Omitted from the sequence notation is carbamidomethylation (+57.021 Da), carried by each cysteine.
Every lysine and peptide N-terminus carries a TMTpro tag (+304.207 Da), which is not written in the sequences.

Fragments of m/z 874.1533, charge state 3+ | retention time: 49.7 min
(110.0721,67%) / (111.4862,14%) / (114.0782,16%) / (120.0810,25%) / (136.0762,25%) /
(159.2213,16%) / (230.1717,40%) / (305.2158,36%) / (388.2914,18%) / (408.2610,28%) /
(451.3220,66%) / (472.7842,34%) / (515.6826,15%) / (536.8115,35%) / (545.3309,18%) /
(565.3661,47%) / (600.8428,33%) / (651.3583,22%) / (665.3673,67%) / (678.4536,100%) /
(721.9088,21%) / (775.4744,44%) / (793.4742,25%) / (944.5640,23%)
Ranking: {"FLLHEQQELWAQDLNK": 0.99}
PTMs: only the fixed ones | Theoretical neutral mass: 2619.4306 Da | Precursor error: +2.8 ppm | Share of listed intensity explained: 78% | Bonds covered: 10 of 15 | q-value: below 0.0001 | Species: Mus musculus | Residues the ladder does not order: F1-L2, W10-Q12, D13-N15
Fragment matches: {"imm H": 110.0721, "imm F": 120.0810, "intact tag": 305.2158, "b4^2": 408.2610, "y1": 451.3220, "b5^2": 472.7842, "b6^2": 536.8115, "b2": 565.3661, "b7^2": 600.8428, "b8^2": 665.3673, "b3": 678.4536, "b9^2": 721.9088, "y4-18": 775.4744, "y4": 793.4742, "b5": 944.5640}

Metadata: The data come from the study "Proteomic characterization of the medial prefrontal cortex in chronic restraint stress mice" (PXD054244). The sample material stems from Mus musculus. The sample: material: medial prefrontal cortex. Proteolysis was carried out with trypsin. Tandem mass spectra were obtained on Orbitrap Fusion Lumos.